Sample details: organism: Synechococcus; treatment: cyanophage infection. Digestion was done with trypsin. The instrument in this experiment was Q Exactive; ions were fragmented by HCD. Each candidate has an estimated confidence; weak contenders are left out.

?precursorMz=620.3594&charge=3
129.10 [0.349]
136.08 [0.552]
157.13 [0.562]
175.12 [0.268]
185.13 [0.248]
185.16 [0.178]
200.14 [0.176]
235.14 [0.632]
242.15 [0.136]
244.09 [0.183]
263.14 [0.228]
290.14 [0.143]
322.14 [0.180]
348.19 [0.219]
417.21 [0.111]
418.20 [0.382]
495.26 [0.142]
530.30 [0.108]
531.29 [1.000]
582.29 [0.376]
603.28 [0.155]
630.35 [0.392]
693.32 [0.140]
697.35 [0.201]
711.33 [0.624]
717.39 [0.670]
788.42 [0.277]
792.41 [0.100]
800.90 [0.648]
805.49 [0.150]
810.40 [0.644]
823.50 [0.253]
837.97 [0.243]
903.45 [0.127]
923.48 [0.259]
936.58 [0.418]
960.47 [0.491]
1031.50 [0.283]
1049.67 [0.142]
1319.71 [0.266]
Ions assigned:
348.19,y4
495.26,y5
582.29,y6
711.33,y7
810.40,y8
923.48,y9
1319.71,y13
837.97,y17^2
185.13,b2
242.15,b3
823.50,b9
936.58,b10
1049.67,b11
129.10,y1-18
693.32,y7-18
805.49,b9-18
157.13,a2
Rank 1: AIGVAKPVSILVESFGSGK
Match probability: 99%
Other possibilities: n/a
Modifications: none | Share of listed intensity explained: 41% | Backbone bonds with an ion: 10 of 18 | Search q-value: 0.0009 | Measured neutral mass: 1858.056 Da | Peptide ends: one end was not made by the enzyme | Stretches of unproven order: A1-I2, V4-K6, P7-S9, G16-K19